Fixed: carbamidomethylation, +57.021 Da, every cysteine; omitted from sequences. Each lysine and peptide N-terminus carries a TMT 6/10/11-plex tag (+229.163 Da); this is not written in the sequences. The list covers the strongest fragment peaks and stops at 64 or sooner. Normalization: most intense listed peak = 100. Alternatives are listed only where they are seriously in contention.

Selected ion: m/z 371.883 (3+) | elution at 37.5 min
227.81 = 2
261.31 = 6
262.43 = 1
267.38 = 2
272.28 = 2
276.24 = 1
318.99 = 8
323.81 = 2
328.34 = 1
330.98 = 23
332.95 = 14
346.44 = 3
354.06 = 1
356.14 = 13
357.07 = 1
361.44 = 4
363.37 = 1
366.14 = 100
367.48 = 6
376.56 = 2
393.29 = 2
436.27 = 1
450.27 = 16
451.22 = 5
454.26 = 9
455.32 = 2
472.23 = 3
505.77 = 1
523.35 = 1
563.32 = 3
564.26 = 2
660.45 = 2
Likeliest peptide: HSPLGFAR
P(correct): 0.99
Modifications: only the fixed ones; Formula: C48[13C]4H81N14[15N]O12; Theoretical neutral mass: 1112.6294 Da; Bonds covered: 4 of 7; From protein: Protocadherin Fat 4 (Fat4, Q2PZL6); Residues: 4655-4662; Species: Mus musculus
Marked peaks:
227.81 = 2 <b2++>
261.31 = 6 <none>
262.43 = 1 <none>
267.38 = 2 <none>
272.28 = 2 <none>
276.24 = 1 <none>
318.99 = 8 <none>
323.81 = 2 <none>
328.34 = 1 <none>
330.98 = 23 <y6++>
332.95 = 14 <b4++>
346.44 = 3 <none>
354.06 = 1 <none>
356.14 = 13 <none>
357.07 = 1 <none>
361.44 = 4 <b5++>
363.37 = 1 <none>
366.14 = 100 <precursor-H2O+++>
367.48 = 6 <none>
376.56 = 2 <none>
393.29 = 2 <none>
436.27 = 1 <none>
450.27 = 16 <y4>
451.22 = 5 <y4 isotope>
454.26 = 9 <b2>
455.32 = 2 <b2 isotope>
472.23 = 3 <none>
505.77 = 1 <none>
523.35 = 1 <none>
563.32 = 3 <y5>
564.26 = 2 <y5 isotope>
660.45 = 2 <y6>

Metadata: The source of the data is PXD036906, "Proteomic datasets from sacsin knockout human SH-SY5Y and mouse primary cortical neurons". This sample is of Mus musculus origin. The proteins were cleaved with trypsin. Fragmentation = CID. Low-resolution MS/MS; allow 0.5 m/z on fragment masses.